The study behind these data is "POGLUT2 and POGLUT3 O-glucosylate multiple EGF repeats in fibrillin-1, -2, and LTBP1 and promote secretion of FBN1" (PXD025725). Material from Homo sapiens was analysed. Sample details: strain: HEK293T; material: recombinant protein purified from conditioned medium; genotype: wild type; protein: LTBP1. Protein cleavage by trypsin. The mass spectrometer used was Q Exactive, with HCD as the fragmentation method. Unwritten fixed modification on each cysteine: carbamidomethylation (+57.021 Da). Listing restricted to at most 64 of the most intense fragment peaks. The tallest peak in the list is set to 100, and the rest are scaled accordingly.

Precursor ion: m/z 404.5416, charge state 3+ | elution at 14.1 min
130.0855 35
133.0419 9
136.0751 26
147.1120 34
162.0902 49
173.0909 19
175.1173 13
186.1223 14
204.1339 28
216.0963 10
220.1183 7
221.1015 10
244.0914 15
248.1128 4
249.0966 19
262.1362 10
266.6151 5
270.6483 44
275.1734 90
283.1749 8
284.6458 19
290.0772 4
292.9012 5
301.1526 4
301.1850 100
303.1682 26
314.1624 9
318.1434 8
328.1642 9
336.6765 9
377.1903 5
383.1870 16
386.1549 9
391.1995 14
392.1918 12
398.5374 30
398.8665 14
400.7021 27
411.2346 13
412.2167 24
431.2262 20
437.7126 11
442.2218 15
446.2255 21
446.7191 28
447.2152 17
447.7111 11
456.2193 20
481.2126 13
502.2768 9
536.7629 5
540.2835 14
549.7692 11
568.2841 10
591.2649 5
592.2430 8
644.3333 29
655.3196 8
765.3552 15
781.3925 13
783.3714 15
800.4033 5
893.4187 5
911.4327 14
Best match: [Delta:H(2)C(2)]-LYQHSQQPGK
How sure: 90%
Lower-ranked matches: none in contention
Precursor error: -5.4 ppm | Protein match: Latent-transforming growth factor beta-binding protein 1 (LTBP1, Q14766) | Neutral mass: 1210.603 Da
Explained peaks: 147.1120 y1, 204.1339 y2, 301.1850 y3, 644.3333 y6, 781.3925 y7, 391.1995 y7++, 536.7629 y9++, 303.1682 b2, 431.2262 b3, 568.2841 b4, 284.6458 b4++, 655.3196 b5, 328.1642 b5++, 783.3714 b6, 392.1918 b6++, 911.4327 b7, 456.2193 b7++, 130.0855 y1-NH3, 186.1223 y2-H2O, 283.1749 y3-H2O, 411.2346 y4-H2O, 412.2167 y4-NH3, 446.2255 y8-H2O++, 446.7191 y8-NH3++, 765.3552 b6-H2O, 383.1870 b6-H2O++, 893.4187 b7-H2O, 447.2152 b7-H2O++, 447.7111 b7-NH3++, 275.1734 a2, 398.5374 precursor-H2O+++, 398.8665 precursor-NH3+++, 216.0963 internal SQ, 481.2126 internal QHSQ, 136.0751 imm(Y)